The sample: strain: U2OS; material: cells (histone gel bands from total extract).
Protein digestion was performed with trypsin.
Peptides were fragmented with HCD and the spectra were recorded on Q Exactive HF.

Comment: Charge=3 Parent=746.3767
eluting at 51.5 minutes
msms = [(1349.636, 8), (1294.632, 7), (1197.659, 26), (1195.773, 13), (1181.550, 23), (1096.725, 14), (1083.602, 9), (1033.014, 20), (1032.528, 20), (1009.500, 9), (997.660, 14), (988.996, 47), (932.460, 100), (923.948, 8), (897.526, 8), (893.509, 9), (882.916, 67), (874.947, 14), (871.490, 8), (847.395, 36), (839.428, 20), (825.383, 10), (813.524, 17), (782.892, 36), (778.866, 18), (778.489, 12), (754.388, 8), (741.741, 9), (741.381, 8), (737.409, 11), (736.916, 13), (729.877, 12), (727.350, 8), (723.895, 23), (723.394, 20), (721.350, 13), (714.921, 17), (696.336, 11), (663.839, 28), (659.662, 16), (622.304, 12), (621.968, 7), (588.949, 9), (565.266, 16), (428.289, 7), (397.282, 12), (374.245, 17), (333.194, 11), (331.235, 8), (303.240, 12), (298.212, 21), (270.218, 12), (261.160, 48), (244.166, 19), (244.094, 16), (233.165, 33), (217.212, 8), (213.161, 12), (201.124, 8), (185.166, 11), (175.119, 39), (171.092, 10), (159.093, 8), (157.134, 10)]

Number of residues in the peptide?
A total of 19 residues.

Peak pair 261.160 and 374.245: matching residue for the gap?
Observed 113.085, residue mass 113.084, matched to leucine or isoleucine (L/I).

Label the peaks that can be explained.
m/z 175.119: y1
m/z 727.350: y6
m/z 663.839: y11^2
m/z 721.350: y12^2
m/z 778.866: y13^2
m/z 847.395: y14^2
m/z 882.916: y15^2
m/z 621.968: y16^3
m/z 988.996: y17^2
m/z 659.662: y17^3
m/z 261.160: b2
m/z 374.245: b3
m/z 233.165: a2
m/z 185.166: int. IV-CO
m/z 201.124: int. SL
m/z 213.161: int. IV
m/z 397.282: int. LIVA
m/z 159.093: immonium W
m/z 622.304: y16^3 M+1

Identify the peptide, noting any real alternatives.
FLIVAHDDGRWSLQSEAHR
Est. probability: 99%
Also possible: nothing close